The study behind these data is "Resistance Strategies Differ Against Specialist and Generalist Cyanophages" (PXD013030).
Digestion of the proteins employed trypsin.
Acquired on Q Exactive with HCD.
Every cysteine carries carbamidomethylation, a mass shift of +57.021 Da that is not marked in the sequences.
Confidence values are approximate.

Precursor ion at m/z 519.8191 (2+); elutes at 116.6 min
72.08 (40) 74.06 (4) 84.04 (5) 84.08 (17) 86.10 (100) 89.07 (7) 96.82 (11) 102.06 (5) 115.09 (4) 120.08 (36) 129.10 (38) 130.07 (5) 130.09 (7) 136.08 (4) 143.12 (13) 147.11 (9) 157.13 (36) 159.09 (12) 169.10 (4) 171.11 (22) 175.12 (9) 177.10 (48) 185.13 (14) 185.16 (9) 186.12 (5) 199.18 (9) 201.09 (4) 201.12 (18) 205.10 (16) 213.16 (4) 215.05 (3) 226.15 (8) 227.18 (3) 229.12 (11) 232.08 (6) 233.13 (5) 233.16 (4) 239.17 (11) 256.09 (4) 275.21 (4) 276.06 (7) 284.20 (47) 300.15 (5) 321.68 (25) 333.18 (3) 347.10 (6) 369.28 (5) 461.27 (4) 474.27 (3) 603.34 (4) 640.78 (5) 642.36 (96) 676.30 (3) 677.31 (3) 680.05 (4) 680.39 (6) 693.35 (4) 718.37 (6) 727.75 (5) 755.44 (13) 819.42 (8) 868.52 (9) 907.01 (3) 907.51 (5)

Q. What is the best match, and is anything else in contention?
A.
  VAIIPAAVER | very high

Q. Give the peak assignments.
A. {"imm(V)": 72.08, "imm(E-H2O)": 84.04, "imm(L/I)": 86.10, "imm(E)": 102.06, "a2": 143.12, "int(AI-CO)": 157.13, "int(PA)": 169.10, "b2": 171.11, "y1": 175.12, "int(AI)": 185.13, "int(II-CO)": 199.18, "int(VE-CO)": 201.12, "int(II)": 227.18, "int(VE)": 229.12, "b3": 284.20, "int(AVE)": 300.15, "y6^2+": 321.68, "y4": 474.27, "y6": 642.36, "y7": 755.44, "y8": 868.52}